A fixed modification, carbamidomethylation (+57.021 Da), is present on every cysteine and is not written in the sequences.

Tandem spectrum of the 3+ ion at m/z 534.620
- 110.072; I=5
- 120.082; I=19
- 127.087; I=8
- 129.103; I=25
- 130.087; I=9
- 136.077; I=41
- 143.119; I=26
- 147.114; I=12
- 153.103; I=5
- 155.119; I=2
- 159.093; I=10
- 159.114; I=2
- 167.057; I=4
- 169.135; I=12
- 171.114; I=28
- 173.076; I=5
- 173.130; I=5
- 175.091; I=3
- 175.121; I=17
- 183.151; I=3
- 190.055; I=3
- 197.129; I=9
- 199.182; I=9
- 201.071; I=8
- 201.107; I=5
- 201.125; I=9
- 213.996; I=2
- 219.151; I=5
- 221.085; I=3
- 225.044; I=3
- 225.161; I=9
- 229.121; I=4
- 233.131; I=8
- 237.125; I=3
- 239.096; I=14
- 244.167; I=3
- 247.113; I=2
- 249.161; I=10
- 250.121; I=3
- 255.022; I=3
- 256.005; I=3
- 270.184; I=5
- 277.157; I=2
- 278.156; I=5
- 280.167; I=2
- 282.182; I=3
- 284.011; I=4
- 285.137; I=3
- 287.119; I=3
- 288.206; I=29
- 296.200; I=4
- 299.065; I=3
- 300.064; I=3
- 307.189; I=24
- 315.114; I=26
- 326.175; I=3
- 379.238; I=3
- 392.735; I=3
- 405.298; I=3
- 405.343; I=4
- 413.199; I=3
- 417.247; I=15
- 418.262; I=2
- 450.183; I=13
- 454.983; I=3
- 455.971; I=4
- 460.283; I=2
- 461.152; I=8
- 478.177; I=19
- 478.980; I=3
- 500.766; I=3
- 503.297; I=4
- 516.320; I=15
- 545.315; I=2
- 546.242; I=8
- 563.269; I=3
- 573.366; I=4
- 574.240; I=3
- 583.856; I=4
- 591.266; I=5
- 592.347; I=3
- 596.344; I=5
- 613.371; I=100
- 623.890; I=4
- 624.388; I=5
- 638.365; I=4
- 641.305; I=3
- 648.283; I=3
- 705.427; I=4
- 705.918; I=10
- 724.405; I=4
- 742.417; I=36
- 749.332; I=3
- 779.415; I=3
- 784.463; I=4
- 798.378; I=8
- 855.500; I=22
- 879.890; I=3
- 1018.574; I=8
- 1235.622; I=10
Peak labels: y1+ 175.121 | y2+ 288.206 | y3+ 417.247 | y4+ 516.320 | y5+ 613.371 | y5++ 307.189 | y6+ 742.417 | y7+ 855.500 | y8+ 1018.574 | y5-NH3+ 596.344 | y6-H2O+ 724.405 | int. EPV 326.175 | int. PCNYL 648.283 | immonium Y 136.077
Candidate: LVPCNYLEPVELR, 99%
Calculated mass: 1600.8283 Da; Share of listed intensity explained: 38%; Backbone bonds with an ion: 8 of 12; Protein match: Neutrophil cytosol factor 2 (NCF2, P19878); Protein positions: 288-300; Observed mass: 1600.838 Da; Residues the ladder does not order: L1-N5

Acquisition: The analysed material came from Homo sapiens. Precursor fragmentation: HCD.